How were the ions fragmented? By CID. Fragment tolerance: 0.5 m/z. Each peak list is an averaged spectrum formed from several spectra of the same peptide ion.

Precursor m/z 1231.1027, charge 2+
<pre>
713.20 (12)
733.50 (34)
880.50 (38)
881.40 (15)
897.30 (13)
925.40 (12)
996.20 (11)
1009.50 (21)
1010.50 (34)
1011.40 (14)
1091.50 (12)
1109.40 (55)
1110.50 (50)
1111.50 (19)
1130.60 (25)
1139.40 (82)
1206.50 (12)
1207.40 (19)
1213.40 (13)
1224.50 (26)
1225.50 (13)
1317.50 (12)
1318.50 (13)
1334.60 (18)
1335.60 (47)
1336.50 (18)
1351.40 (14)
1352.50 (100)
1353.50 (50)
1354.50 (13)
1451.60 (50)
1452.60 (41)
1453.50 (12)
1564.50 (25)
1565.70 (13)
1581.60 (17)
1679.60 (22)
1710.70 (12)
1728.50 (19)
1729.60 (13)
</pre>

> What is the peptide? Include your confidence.
LAPEELEDLVQNTEFSEQELK
Match probability: 0.99

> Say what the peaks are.
y6	733.50
y7	880.50
y8	1009.50
y10	1224.50
y11	1352.50
y12	1451.60
y14	1679.60
y19++	1139.40
b8	897.30
b9	1010.50
b10	1109.40
b12	1351.40
b14	1581.60
b15	1728.50
y10-H2O	1206.50
y10-NH3	1207.40
b10-H2O	1091.50
b15-H2O	1710.70
b12-NH3 or y11-H2O	1334.60
y13 or b14-NH3	1564.50
y7 M+1	881.40
b9 M+1	1011.40
y10 M+1	1225.50
y11 M+1	1353.50
b15 M+1	1729.60